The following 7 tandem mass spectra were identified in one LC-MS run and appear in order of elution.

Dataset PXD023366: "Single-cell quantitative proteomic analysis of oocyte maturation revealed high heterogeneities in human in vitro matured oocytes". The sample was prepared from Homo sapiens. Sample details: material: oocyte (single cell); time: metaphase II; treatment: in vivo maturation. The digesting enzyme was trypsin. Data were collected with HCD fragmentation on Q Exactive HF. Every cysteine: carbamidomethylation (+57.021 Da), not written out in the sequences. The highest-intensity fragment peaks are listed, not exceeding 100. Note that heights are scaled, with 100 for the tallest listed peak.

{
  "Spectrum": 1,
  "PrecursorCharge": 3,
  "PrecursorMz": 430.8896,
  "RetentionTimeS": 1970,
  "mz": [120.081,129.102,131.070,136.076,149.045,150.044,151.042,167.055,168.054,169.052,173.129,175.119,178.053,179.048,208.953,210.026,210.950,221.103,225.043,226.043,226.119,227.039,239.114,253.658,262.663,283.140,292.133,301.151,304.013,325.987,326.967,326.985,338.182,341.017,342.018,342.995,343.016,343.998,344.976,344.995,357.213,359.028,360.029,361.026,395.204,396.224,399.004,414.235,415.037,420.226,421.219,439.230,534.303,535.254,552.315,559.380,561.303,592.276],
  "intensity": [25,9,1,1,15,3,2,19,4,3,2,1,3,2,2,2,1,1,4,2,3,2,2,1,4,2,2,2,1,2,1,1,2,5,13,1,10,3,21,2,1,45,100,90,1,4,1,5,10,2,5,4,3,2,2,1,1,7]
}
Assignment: SLHTLFGDKLC
ID confidence: strong
Other possibilities: -
Monoisotopic mass: 1289.6438 Da
Mass error: +2.4 ppm
Source protein: Albumin (ALB, P02768)
Residues whose order the peaks leave open: S1-H3
Fragment ions: 120.081 F immonium; 592.276 y5; 421.219 b4-H2O; 439.230 b4; 534.303 b5-H2O; 179.048 y1; 338.182 b3; 292.133 y2; 173.129 a2; 552.315 b5; 420.226 y3; 535.254 y4

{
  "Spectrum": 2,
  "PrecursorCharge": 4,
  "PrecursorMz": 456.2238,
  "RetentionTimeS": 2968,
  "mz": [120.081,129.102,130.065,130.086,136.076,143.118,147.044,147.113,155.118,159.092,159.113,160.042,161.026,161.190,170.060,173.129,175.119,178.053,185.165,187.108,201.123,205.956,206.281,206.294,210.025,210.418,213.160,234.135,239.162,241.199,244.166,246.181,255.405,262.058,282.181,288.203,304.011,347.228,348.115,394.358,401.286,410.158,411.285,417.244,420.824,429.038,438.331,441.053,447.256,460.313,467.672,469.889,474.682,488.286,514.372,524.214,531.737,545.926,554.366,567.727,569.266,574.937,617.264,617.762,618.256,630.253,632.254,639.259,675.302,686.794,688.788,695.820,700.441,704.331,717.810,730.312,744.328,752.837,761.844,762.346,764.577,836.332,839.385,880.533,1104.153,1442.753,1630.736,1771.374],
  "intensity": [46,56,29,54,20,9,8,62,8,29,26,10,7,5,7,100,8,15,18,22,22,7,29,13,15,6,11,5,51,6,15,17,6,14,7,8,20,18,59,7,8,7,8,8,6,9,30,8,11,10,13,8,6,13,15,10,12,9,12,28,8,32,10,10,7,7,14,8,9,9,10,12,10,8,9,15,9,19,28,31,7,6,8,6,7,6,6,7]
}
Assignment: VSLDVNHFAPDELTVK and a calcium ion in place of two protons (+37.947 Da), position not fixed by the fragments
ID confidence: strong
Other possibilities: -
Source protein: Heat shock protein beta-1 (HSPB1, P04792)
Fragment ions: 147.113 y1; 129.102 y1-H2O; 130.086 y1-NH3; 120.081 F immonium; 574.937 y15+++; 762.346 y13++ M+1; 761.844 y13++; 159.113 a2; 187.108 b2; 752.837 y13-H2O++; 347.228 y3; 246.181 y2; 695.820 y12-NH3++; 460.313 y4; 617.762 b11++ M+1; 617.264 b11++; 545.926 y14+++; 704.331 y12++; 469.889 y12+++; 839.385 y7; 282.181 b3-H2O

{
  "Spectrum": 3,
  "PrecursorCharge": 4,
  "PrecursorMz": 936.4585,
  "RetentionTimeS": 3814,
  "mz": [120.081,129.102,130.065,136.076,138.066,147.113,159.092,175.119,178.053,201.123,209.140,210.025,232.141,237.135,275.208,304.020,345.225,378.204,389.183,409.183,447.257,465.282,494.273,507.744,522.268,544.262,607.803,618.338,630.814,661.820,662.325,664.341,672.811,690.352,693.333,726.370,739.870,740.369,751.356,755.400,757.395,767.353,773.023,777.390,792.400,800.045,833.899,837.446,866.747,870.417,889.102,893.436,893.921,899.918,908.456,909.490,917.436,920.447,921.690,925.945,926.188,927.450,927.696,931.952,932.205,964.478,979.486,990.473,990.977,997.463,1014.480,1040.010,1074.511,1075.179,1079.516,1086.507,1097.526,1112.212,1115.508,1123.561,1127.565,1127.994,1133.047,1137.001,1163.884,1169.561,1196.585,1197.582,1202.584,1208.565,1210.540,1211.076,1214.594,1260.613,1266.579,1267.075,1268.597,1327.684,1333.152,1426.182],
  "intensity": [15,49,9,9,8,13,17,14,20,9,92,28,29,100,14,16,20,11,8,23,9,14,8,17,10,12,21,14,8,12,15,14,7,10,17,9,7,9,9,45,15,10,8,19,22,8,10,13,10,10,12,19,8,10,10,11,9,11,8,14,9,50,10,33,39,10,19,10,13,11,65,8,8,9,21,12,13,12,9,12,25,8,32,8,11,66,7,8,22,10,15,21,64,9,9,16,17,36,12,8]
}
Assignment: HVGDLGNVTADKDGVADVSIEDSVISLSGDHCIIGR, carrying a sodium ion in place of a proton (+21.982 Da) at an undetermined site
ID confidence: strong
Other possibilities: -
Source protein: Superoxide dismutase [Cu-Zn] (SOD1, P00441)
Fragment ions: 237.135 b2; 209.140 a2; 1169.561 y34+++; 1014.480 y9; 1214.594 y11; 927.450 y8; 755.400 y6; 932.205 prec-NH3++++; 1327.684 y12; 931.952 prec-H2O++++; 1133.047 y21++; 232.141 y2; 1127.565 y10; 409.183 b4; 792.400 b8; 1202.584 y35+++; 1079.516 b11; 607.803 y11++; 1211.076 y23++; 345.225 y3; 1268.597 y24++; 507.744 y9++; 693.333 b7; 662.325 b13++ M+1; 757.395 y14++; 618.338 y5; 175.119 y1; 925.945 b19++; 664.341 y12++; 990.977 y18++ M+1; 1097.526 y20++; 661.820 b13++; 1112.212 y32+++; 378.204 y6++; 997.463 y9-NH3; 870.417 y7; 522.268 b5; 990.473 y18++; 1208.565 b24++; 964.478 b10; 201.123 internal-VT; 1115.508 b22++; 740.369 b15++ M+1; 917.436 b19-NH3++; 773.023 b23+++; 1197.582 y11-H2O M+1; 1040.010 y19++; 494.273 a5; 1074.511 y31+++; 1196.585 y11-H2O; 739.870 b15++

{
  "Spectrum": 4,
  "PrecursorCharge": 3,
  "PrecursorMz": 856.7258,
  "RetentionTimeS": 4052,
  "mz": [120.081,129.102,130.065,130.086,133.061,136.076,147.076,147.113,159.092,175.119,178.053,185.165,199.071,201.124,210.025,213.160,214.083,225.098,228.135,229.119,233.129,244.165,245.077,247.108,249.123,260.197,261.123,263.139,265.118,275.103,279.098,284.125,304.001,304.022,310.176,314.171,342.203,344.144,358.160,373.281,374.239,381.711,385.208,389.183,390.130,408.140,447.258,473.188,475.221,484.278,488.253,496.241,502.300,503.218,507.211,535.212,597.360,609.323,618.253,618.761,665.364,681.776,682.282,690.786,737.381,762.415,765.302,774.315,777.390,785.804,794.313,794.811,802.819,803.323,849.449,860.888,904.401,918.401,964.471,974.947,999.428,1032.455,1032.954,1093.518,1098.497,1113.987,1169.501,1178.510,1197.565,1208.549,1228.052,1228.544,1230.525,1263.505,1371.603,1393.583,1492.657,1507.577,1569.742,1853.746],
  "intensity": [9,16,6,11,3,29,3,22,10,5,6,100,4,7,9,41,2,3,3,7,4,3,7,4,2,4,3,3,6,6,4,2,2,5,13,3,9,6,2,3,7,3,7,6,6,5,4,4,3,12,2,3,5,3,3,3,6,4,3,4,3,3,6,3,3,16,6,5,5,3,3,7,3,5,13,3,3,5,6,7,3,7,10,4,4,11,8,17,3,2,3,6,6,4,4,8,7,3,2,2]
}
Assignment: LVEYDIDEVVYDEDSPYQNIK, carrying a sodium ion in place of a proton (+21.982 Da) at an undetermined site
ID confidence: strong
Other possibilities: -
Source protein: Spermine synthase (SMS, P52788)
Fragment ions: 185.165 a2; 213.160 b2; 136.076 Y immonium; 147.113 y1; 1178.510 y19++; 129.102 y1-H2O; 762.415 y6; 849.449 y7; 130.086 y1-NH3; 1113.987 y18++; 1032.954 y17++ M+1; 342.203 b3; 1169.501 y19-H2O++; 974.947 y16++; 229.119 internal-VE; 374.239 y3; 201.124 internal-VE-CO; 1032.455 y17++; 245.077 internal-DE; 344.144 internal-DID; 390.130 internal-EYD-H2O; 389.183 internal-PYQ; 1228.544 y20++ M+1; 964.471 y8; 502.300 y4; 408.140 internal-EYD; 918.401 y15++; 260.197 y2; 1093.518 y9; 279.098 internal-YD; 1371.603 y11; 1098.497 b9; 233.129 internal-PY-CO; 228.135 internal-NI; 381.711 y6++; 665.364 y5; 261.123 internal-PY; 999.428 b8; 1228.052 y20++; 507.211 internal-VEYD; 1197.565 b10; 263.139 internal-VY; 860.888 y14++; 1569.742 y13; 1208.549 y10

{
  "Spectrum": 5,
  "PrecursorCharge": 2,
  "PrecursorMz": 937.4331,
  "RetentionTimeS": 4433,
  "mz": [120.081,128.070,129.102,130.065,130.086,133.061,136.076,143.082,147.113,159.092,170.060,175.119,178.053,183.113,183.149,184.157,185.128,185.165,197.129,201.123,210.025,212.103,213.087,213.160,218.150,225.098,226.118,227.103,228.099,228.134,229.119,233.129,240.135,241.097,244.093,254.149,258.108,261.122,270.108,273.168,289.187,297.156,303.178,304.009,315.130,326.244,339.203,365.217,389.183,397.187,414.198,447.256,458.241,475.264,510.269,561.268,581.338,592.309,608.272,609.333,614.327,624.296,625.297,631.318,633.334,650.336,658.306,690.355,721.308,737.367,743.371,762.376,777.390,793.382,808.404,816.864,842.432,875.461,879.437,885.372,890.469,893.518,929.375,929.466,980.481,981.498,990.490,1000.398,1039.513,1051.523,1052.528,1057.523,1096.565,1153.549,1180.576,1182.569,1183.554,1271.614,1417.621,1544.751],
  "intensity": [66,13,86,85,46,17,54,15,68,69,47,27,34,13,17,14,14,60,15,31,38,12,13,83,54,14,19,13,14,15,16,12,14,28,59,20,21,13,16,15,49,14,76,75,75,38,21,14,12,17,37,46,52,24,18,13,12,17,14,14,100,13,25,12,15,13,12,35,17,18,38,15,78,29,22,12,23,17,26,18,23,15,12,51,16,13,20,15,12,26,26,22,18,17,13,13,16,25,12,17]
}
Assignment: LVILDNYDLASEWAAK with an iron(III) ion in place of three protons (+52.911 Da); the site is not settled
ID confidence: strong
Other possibilities: -
Source protein: Glucosamine-6-phosphate deaminase 2 (GNPDA2, Q8TDQ7)
Fragment ions: 129.102 y1-H2O; 213.160 b2; 159.092 W immonium; 147.113 y1; 185.165 a2; 136.076 Y immonium; 218.150 y2; 458.241 y4-NH3; 289.187 y3; 130.086 y1-NH3; 326.244 b3; 201.123 y2-NH3; 625.297 y11-H2O++; 475.264 y4; 990.490 y9; 1153.549 y10; 875.461 y8; 721.308 b6; 762.376 y7

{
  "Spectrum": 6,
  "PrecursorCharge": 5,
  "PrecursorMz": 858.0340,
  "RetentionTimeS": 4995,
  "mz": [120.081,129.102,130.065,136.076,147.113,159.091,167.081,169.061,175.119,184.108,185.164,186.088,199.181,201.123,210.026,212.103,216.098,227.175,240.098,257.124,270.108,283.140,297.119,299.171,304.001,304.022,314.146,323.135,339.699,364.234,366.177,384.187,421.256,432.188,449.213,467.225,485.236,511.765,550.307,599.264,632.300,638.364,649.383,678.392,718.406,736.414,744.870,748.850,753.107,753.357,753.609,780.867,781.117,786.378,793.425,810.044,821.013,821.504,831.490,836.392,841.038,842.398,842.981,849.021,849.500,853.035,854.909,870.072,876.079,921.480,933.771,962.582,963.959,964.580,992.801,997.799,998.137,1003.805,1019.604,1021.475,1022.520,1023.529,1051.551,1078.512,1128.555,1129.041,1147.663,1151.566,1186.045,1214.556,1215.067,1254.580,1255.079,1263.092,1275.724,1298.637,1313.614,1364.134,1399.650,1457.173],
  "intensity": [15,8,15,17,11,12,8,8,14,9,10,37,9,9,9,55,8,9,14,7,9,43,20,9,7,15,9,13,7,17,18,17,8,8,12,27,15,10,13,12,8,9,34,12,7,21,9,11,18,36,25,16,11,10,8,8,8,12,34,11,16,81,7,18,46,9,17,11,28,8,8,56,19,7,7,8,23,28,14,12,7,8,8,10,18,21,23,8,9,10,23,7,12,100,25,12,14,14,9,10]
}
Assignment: LLHWVSLLGQQPNATTPGDTLDAFHCLFETQDKEFVR selected as M+2
ID confidence: strong
Other possibilities: LLHWVSLLGQQPN[Deamidated]ATTPGDTLDAFHCLFETQDKEFVR selected as M+1 (very weak)
The extra dalton could be deamidation or an isotope peak.
Monoisotopic mass: 4283.1110 Da
Source protein: NACHT, LRR and PYD domains-containing protein 5 (NLRP5, P59047)
Residues whose order the peaks leave open: P12-N13, D19-L21, A23-F24, C26-L27, K33-E34, F35-V36
Fragment ions (first sequence): 1263.092 y21++; 842.398 y21+++; 962.582 b8; 212.103 internal-PN; 849.500 b7; 283.140 internal-PNA; 186.088 internal-GQ; 831.490 b7-H2O; 649.383 b5; 1003.805 y26+++; 876.079 y22+++; 1275.724 b11; 1147.663 b10; 1215.067 y20++ M+1; 736.414 b6; 963.959 y15++; 384.187 internal-PNAT; 854.909 y13++; 364.234 b3; 120.081 F immonium; 485.236 internal-PNATT; 1364.134 y23++; 175.119 y1; 1019.604 b9; 1313.614 y22++; 550.307 b4; 1298.637 y10; 159.091 W immonium; 1021.475 y16++; 678.392 y5; 599.264 internal-PGDTLD; 1255.079 y21-NH3++ M+1; 821.504 a7; 786.378 y12++; 511.765 y8++; 1214.556 y20++; 299.171 internal-LGQ; 227.175 b2; 638.364 b11++; 1186.045 y19++; 270.108 internal-PGD; 1399.650 y24++; 314.146 internal-GQQ; 199.181 a2; 184.108 internal-PN-CO; 201.123 internal-SL; 793.425 y6; 810.044 y20+++; 1023.529 y8 M+1; 921.480 y7; 1151.566 y9; 421.256 y3; 257.124 internal-QQ; 339.699 y5++; 1022.520 y8; 1254.580 y21-NH3++; 718.406 b6-H2O

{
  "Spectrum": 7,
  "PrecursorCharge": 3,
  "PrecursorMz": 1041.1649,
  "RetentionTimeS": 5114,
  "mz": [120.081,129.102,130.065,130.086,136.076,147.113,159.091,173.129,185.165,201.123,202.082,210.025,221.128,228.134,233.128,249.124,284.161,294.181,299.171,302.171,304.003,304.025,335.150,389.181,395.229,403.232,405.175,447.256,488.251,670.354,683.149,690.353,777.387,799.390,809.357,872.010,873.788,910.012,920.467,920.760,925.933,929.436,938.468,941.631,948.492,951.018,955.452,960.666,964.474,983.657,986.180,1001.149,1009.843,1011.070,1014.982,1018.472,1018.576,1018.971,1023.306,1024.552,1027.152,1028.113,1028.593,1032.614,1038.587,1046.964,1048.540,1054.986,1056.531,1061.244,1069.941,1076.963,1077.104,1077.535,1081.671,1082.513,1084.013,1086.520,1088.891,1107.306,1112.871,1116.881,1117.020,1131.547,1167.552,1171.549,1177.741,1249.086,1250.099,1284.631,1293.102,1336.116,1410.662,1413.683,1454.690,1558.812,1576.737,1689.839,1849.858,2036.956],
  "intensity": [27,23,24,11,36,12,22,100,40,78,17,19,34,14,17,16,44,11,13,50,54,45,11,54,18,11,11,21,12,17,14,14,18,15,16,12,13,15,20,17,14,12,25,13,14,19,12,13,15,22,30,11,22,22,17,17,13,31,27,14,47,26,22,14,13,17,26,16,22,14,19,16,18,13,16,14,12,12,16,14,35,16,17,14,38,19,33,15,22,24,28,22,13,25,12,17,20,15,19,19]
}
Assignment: SLTFSSYGLQWCLYELDKEEFQTFK selected as M+2
ID confidence: very strong
Other possibilities: -
Monoisotopic mass: 3118.4634 Da
Source protein: NACHT, LRR and PYD domains-containing protein 5 (NLRP5, P59047)
Residues whose order the peaks leave open: S1-L2, G8-L9, K18-E19, F21-Q22
Fragment ions: 173.129 a2; 201.123 b2; 302.171 b3; 284.161 b3-H2O; 1167.552 y18++; 136.076 Y immonium; 1018.971 y15++ M+1; 120.081 F immonium; 938.468 b9-H2O; 1413.683 y11; 1284.631 y10; 129.102 y1-H2O; 1056.531 y8; 159.091 W immonium; 1336.116 y21++; 1576.737 y12; 1171.549 y9; 1849.858 y14; 395.229 y3; 670.354 y5; 1018.472 y15++; 1689.839 y13; 1249.086 y19++; 799.390 y6; 1082.513 y16++; 299.171 internal-GLQ; 147.113 y1; 405.175 internal-EFQ; 294.181 y2; 130.086 y1-NH3